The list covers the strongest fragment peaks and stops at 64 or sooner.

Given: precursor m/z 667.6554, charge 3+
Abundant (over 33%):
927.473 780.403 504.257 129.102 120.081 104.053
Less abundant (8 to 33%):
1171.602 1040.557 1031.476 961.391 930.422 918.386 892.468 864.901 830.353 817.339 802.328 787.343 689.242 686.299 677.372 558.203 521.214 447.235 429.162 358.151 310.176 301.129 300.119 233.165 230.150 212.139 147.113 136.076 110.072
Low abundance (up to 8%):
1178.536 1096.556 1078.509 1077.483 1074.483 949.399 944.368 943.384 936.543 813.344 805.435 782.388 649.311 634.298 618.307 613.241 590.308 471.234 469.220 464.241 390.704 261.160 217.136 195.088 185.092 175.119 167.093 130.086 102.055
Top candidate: (carb)-TKPSDEEMLFIYGHYK (near certain, 99%)
Modified residues: carbamylation on the N-terminus | Elemental formula: C91H133N21O28S | Source protein: Acyl-CoA-binding protein (DBI, P07108) | Protein positions: 18-33 | Organism: Homo sapiens | Neutral mass: 1999.944 Da | Order not shown by the fragments: T1-K2, P3-E7, I11-Y12
Peak annotations:
- 102.055: immonium E
- 104.053: immonium M
- 110.072: immonium H
- 120.081: immonium F
- 129.102: y1-H2O
- 130.086: y1-NH3
- 136.076: immonium Y
- 147.113: y1
- 167.093: internal GH-CO
- 185.092: internal PS
- 195.088: internal GH
- 233.165: internal LF-CO
- 261.160: internal LF
- 300.119: internal PSD
- 301.129: internal HY
- 310.176: y2
- 358.151: internal YGH
- 390.704: y6++
- 429.162: internal PSDE
- 447.235: y3
- 464.241: y7++
- 471.234: internal IYGH
- 504.257: y4
- 521.214: internal YGHY
- 558.203: internal PSDEE
- 689.242: internal PSDEEM
- 780.403: y6
- 830.353: b7
- 864.901: y14++
- 927.473: y7
- 943.384: b8-H2O
- 944.368: b8-NH3
- 961.391: b8
- 1040.557: y8
- 1074.483: b9
- 1171.602: y9

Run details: This one is from Homo sapiens. Sample conditions: material: cell line; strain: KURAMOCHI. Proteolytic enzyme: trypsin. The data were collected using HCD fragmentation.